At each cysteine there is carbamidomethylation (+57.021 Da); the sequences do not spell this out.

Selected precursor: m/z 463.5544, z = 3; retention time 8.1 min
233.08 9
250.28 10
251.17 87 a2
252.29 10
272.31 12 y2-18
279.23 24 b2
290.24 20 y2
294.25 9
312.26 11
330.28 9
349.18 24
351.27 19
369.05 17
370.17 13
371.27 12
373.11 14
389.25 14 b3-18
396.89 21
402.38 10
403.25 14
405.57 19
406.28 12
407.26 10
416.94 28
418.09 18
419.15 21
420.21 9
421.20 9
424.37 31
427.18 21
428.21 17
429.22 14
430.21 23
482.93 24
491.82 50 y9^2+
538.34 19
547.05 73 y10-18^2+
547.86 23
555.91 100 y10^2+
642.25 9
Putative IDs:
- DYQGDGK[Label:13C(6)]DVDHK[Label:13C(6)] [0.55]
Precursor neutral mass: 1387.641 Da

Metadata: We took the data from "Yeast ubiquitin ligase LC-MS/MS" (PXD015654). The sample comes from Saccharomyces cerevisiae. Recorded for this sample: material: cells; medium: synthetic complete medium (SILAC light/heavy); time: early logarithmic phase. The digestion used trypsin. Instrument: LTQ Orbitrap Velos, CID. Fragments were measured at unit resolution, so match them within 0.5 m/z.